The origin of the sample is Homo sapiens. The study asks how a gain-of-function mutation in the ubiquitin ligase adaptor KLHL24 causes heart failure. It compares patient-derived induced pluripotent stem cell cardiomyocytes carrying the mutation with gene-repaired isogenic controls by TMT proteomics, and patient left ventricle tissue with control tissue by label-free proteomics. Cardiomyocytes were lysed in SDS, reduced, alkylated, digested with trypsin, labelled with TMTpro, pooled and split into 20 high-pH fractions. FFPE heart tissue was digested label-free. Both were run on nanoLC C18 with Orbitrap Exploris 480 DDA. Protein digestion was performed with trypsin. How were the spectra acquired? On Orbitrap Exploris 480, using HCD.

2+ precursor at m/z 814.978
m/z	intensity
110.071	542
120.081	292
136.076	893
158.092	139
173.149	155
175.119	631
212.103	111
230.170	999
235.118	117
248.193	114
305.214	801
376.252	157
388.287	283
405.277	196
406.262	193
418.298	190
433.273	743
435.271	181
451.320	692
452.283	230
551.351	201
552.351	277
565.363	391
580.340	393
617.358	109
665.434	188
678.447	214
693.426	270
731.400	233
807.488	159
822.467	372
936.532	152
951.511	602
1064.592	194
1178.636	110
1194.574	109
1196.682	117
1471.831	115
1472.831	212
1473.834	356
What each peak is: 451.32 -> y1+ | 565.36 -> y2+ | 678.45 -> y3+ | 807.49 -> y4+ | 936.53 -> y5+ | 1196.68 -> y7+ | 433.27 -> b1+ | 580.34 -> b2+ | 693.43 -> b3+ | 822.47 -> b4+ | 951.51 -> b5+ | 1064.59 -> b6+ | 1178.64 -> b7+ | 405.28 -> a1+ | 552.35 -> a2+ | 665.43 -> a3+ | 120.08 -> imm(F) | 305.21 -> cleaved tag
Leading candidate: [TMTpro]-QFLEEINK[TMTpro] [0.99]
PTMs: a TMTpro tag on the N-terminus and a TMTpro tag on K8
Formula: C62[13C]14H123N13[15N]4O21
Monoisotopic mass: 1627.9431 Da
Source protein: Tyrosine-protein phosphatase non-receptor type 9 (PTPN9, P43378)